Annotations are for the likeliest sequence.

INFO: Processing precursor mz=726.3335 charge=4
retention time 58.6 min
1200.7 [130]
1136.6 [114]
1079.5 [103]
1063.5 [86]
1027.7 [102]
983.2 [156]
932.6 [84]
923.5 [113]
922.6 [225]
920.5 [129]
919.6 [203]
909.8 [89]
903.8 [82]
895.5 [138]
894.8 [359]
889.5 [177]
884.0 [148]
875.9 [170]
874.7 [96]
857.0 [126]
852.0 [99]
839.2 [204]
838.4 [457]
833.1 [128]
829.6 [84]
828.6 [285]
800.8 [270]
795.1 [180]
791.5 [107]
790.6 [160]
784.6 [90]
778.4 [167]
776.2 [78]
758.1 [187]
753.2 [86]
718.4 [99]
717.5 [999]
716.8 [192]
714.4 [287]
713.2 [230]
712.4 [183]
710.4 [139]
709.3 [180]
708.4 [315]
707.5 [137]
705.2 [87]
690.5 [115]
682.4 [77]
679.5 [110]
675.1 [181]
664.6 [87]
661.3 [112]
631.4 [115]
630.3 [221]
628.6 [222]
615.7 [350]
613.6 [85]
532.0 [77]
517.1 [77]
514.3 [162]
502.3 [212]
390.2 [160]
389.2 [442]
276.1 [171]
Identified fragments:
389.2 → y_3
630.3 → y_5
502.3 → y_4
716.8 → y_12 2+
276.1 → y_2
514.3 → b_5-H2O
390.2 → y_3 isotope
631.4 → y_5 isotope
661.3 → b_6
1027.7 → y_18 2+
1063.5 → y_9 or b_10
776.2 → y_13-H2O 2+
Assignment: SMLSLESTTLAAQHCCYGDNM[+15.9949]QLITR
How sure: good
Source protein: Isthmin-1 (Ism1, A2ATD1) | Measured neutral mass: 2901.305 Da

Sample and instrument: The specimen is from Mus musculus. Conditions of this sample: material: purified recombinant protein (ISM1-His); genotype: recombinant His-tagged Ism1; method: LC-MS, 6220 time-of-flight. For digestion, trypsin was used. Tandem mass spectra were obtained by CID. Expect fragment mass errors of up to 0.5 m/z.